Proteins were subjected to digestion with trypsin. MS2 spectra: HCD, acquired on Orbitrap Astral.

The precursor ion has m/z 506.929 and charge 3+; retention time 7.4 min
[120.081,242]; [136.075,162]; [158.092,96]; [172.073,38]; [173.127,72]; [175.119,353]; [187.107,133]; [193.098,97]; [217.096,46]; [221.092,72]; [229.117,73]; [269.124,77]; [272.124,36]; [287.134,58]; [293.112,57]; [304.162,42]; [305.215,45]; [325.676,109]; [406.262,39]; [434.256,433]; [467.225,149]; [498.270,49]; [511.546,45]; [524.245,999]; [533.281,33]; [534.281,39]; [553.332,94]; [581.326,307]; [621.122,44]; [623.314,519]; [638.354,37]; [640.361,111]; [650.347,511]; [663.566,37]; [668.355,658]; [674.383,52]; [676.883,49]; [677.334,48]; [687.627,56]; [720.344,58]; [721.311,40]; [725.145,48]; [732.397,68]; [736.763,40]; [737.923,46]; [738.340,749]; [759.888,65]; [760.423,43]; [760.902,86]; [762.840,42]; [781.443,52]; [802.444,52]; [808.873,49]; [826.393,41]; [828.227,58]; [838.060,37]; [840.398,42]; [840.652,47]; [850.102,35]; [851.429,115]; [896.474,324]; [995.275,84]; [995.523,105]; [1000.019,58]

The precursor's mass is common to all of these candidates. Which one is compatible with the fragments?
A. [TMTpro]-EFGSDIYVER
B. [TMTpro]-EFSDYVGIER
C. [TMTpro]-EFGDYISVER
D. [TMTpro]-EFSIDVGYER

D fits best.

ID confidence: 0.99
What each peak is:
- 175.119: y1
- 304.162: y2
- 467.225: y3
- 524.245: y4
- 623.314: y5
- 738.340: y6
- 851.429: y7
- 434.256: b1
- 581.326: b2
- 668.355: b3
- 781.443: b4
- 896.474: b5
- 158.092: y1-NH3
- 287.134: y2-NH3
- 721.311: y6-NH3
- 650.347: b3-H2O
- 406.262: a1
- 553.332: a2
- 640.361: a3
- 759.888: prec(2+)
- 193.098: internal GY-CO
- 221.092: internal GY
- 229.117: internal ID
- 272.124: internal DVG
- 293.112: internal YE
- 120.081: imm F
- 136.075: imm Y
- 305.215: tag ion